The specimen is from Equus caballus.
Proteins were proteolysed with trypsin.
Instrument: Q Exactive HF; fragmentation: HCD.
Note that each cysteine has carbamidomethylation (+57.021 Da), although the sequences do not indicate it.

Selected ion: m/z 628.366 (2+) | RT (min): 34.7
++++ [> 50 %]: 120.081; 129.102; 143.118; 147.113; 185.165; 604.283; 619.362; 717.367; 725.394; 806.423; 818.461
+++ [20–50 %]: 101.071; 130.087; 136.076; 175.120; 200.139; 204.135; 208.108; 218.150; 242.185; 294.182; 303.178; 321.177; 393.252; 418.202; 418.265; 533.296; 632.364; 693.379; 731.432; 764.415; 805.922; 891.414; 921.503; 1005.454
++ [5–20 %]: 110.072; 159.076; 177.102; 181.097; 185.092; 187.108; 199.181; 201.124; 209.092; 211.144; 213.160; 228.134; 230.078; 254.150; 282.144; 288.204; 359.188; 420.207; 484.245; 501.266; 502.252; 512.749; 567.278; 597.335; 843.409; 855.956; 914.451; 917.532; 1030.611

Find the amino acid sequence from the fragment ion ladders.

Neutral mass 1254.717 Da (precursor m/z 628.366, 2+).

With water plus a proton (19.018) as the starting point, the y ladder from the C-terminus reads:
y1 147.113: +128.095 = K
y2 218.150: +71.037 = A
y4 418.265: +200.115 = a gap (could be L/I + S, or T + V, in either order)
y5 533.296: +115.031 = D
y6 632.364: +99.068 = V
y7 731.432: +99.068 = V
y8 818.461: +87.029 = S
y9 917.532: +99.071 = V
y10 1030.611: +113.079 = L/I
Gap from the last y ion to MH+: 225.11 = a gap (could be P + Q, in either order)

Reading, N- to C-terminus: {225.11}LVSVVD{200.115}AK (unresolved stretches are given as masses). Read L as L or I.

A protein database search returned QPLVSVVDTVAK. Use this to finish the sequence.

225.11 Da is QP, whose residues add up to 225.111.
200.115 Da is TV, whose residues add up to 200.116.
The peptide's calculated mass is 1254.718 Da.

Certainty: 99%
Ions assigned:
  101.071 a1
  129.102 y1-H2O
  130.087 y1-NH3
  147.113 y1
  200.139 y2-H2O
  201.124 y2-NH3
  208.108 b2-H2O
  209.092 b2-NH3
  218.150 y2
  418.265 y4
  533.296 y5
  619.362 precursor-H2O++
  632.364 y6
  731.432 y7
  818.461 y8
  917.532 y9
  921.503 b9-H2O
  1030.611 y10